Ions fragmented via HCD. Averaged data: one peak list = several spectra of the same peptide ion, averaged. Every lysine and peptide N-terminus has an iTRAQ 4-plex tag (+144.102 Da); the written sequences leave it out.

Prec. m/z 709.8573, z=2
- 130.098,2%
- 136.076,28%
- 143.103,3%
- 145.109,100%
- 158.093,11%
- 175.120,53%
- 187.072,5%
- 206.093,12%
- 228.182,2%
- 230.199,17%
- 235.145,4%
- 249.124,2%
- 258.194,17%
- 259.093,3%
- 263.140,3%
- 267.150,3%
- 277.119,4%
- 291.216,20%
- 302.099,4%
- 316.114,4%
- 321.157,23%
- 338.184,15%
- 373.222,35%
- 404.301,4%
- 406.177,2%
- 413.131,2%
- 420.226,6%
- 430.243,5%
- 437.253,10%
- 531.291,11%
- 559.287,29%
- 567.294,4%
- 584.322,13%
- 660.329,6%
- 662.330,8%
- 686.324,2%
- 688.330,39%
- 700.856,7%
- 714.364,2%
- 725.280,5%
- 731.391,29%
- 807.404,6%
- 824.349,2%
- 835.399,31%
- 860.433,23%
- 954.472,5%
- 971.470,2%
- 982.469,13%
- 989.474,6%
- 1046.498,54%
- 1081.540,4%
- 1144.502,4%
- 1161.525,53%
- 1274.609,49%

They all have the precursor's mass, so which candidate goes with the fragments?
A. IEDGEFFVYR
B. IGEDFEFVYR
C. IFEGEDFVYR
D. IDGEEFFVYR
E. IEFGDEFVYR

D fits best. The matched b and y ions number 13 for A, 11 for B, 9 for C, 17 for D and 9 for E.

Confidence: 99%
Marked peaks: 136.076 Imm-Y, 145.109 intact tag, 158.093 y1-NH3, 175.120 y1, 187.072 GE internal, 230.199 a1, 235.145 VY-CO internal, 249.124 EF-CO internal, 258.194 b1, 259.093 EE internal, 263.140 VY internal, 277.119 EF internal, 302.099 DGE internal, 316.114 GEE internal, 321.157 y2-NH3, 338.184 y2, 373.222 b2, 420.226 y3-NH3, 430.243 b3, 437.253 y3, 531.291 a4, 559.287 b4, 567.294 y4-NH3, 584.322 y4, 660.329 a5, 688.330 b5, 700.856 precursor-H2O^2, 714.364 y5-NH3, 731.391 y5, 807.404 a6, 835.399 b6, 860.433 y6, 954.472 a7, 971.470 y7-H2O, 982.469 b7, 989.474 y7, 1046.498 y8, 1081.540 b8, 1144.502 y9-NH3, 1161.525 y9